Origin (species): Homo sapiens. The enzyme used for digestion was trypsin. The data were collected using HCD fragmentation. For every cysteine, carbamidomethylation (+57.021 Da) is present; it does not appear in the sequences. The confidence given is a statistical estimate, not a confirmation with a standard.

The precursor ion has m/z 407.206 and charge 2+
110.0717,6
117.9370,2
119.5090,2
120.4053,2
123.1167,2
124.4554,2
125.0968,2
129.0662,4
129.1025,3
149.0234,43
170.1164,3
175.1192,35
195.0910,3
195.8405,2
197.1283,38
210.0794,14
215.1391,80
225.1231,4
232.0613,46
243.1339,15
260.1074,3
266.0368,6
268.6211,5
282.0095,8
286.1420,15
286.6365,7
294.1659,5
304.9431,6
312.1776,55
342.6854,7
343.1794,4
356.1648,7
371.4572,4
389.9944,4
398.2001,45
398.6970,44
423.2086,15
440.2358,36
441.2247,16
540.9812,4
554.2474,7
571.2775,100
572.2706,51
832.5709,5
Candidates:
* EIMQHR (near certain, 99%)
Modifications: none; Intensity explained: 57%; Bond coverage: 5 of 5; Source protein: RAC-alpha serine/threonine-protein kinase (AKT1, P31749); Order not fixed by the main ion series: none
Annotation: y1 175.12, y2 312.18, y3 440.24, y4 571.28, y4++ 286.14, y5++ 342.69, b2 243.13, y2-H2O 294.17, y3-NH3 423.21, y4-NH3 554.25, b2-H2O 225.12, b3-H2O 356.16, a2 215.14, precursor-H2O++ 398.20, int(MQ) 260.11, immonium H 110.07